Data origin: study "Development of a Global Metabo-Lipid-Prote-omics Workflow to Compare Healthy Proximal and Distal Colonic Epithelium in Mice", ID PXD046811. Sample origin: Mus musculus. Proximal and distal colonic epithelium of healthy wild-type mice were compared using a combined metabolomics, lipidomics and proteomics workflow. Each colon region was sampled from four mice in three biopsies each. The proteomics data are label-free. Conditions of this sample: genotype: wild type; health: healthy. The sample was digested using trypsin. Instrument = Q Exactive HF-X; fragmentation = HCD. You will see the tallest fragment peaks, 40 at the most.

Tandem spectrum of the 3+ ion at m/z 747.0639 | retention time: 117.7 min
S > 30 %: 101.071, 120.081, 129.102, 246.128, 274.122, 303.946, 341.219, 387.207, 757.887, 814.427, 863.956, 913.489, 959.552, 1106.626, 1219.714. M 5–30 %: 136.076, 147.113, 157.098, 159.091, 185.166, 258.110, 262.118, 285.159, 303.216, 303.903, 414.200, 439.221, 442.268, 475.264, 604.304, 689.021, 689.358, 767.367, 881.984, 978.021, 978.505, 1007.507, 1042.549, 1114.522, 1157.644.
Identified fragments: 101.071 (Imm-Q); 129.102 (a2+); 136.076 (Imm-Y); 147.113 (y1+); 157.098 (b2+); 285.159 (b3+); 303.216 (y2+); 414.200 (b4+); 475.264 (y4+); 604.304 (y5+); 757.887 (y13++); 767.367 (y6+); 814.427 (y14++); 863.956 (y15++); 913.489 (y16++); 978.021 (y17++); 1114.522 (y9+)
Interpretation: GVQEVVLSSILSM[Oxidation]LYEGDRK - very strong
Modified residues: oxidation on M13 | Chemical formula: C97H163N25O33S | Mass error: +5.9 ppm | Matched intensity: 37% | Bond coverage: 12 of 19 | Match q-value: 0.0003 | Precursor neutral mass: 2238.170 Da | Stretches of unproven order: G1-V2, S8-L11, S12-L14, G17-D18